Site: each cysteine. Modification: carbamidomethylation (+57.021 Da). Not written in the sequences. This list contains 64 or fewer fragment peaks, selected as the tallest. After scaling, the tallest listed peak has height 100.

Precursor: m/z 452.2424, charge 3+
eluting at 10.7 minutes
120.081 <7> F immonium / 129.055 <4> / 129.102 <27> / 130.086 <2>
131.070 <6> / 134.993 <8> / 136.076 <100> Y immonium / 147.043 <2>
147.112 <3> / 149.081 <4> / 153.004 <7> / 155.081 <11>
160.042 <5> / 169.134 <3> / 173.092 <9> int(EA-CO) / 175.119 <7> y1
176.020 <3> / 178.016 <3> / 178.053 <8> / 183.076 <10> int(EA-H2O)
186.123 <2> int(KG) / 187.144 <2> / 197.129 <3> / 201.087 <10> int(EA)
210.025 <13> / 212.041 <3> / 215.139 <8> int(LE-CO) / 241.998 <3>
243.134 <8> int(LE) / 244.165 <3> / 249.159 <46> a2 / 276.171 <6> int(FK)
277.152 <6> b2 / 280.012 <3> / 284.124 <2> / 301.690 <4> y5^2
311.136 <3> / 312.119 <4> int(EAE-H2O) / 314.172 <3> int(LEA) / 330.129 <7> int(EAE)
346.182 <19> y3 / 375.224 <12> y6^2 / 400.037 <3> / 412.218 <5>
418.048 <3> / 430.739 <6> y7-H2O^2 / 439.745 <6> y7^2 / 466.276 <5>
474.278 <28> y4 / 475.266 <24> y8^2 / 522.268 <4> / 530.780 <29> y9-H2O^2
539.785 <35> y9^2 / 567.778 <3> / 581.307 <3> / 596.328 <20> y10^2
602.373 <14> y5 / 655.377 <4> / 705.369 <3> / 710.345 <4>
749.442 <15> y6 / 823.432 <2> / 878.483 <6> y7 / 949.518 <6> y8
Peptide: YLEAEFKKGNR
Match probability: 0.99
Calculated mass: 1353.7041 Da; Explained intensity: 73%; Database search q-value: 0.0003; Order taken from the database: G9-N10

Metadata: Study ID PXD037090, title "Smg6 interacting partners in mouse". The material is from Mus musculus. Sample details: material: testis lysate; treatment: immunoprecipitation with anti-SMG7. The protein sample was treated with trypsin for digestion. Recorded with HCD fragmentation (instrument: LTQ Orbitrap Elite).